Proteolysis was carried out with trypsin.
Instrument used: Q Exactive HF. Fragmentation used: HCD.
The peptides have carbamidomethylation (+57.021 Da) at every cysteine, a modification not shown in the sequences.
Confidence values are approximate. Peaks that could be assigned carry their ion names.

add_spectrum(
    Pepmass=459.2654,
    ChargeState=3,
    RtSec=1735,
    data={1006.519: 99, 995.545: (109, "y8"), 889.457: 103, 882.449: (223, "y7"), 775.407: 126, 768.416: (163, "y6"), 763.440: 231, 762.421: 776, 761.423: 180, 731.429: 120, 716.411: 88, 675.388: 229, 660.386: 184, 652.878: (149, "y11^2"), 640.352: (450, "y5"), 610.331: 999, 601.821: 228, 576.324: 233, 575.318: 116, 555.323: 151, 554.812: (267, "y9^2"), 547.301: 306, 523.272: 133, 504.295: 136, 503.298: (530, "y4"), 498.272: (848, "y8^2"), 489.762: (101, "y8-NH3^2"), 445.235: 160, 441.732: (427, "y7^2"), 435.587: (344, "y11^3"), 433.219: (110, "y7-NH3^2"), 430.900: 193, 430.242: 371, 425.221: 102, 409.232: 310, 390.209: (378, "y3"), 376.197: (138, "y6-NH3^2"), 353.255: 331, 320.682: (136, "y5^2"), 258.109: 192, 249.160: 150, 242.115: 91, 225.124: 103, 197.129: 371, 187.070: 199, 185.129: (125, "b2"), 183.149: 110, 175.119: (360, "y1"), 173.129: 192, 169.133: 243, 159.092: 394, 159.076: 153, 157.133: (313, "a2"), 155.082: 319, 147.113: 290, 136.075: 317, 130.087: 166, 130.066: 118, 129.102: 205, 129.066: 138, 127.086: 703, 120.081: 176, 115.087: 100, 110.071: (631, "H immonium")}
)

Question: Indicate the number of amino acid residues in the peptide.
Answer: 12 residues.

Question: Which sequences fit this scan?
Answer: ALT(-18.01)ILNQHLNTR (strong, 90%)